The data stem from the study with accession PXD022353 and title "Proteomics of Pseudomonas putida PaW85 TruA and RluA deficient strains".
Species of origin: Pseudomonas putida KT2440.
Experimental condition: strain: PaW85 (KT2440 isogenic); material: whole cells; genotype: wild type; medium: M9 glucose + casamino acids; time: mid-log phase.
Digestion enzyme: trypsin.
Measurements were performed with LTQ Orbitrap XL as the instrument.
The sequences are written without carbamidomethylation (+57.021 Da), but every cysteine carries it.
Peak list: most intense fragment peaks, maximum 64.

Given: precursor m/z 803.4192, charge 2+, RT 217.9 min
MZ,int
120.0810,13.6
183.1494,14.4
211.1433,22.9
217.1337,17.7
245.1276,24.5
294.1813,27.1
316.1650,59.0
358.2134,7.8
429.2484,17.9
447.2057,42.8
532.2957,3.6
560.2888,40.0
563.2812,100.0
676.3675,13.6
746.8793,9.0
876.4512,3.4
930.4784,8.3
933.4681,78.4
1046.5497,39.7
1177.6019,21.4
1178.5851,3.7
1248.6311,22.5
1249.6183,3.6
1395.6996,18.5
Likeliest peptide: IPFAMIGAELPGDFK (confident, 99%)
Mods: none
Monoisotopic mass: 1604.8273 Da
Mass error: -2.1 ppm
Share of listed intensity explained: 99%
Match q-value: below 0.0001
Organism: Pseudomonas putida
Precursor neutral mass: 1604.824 Da
Order not shown by the fragments: A8-E9, P11-D13, F14-K15
What each peak is: 294.1813 (y2); 563.2812 (y5); 676.3675 (y6); 876.4512 (y8); 933.4681 (y9); 1046.5497 (y10); 1177.6019 (y11); 1248.6311 (y12); 1395.6996 (y13); 746.8793 (y14^2); 211.1433 (b2); 358.2134 (b3); 429.2484 (b4); 560.2888 (b5); 930.4784 (b9); 183.1494 (a2); 532.2957 (a5); 217.1337 (int. PF-CO); 245.1276 (int. PF); 316.1650 (int. PFA); 447.2057 (int. PFAM); 120.0810 (imm F)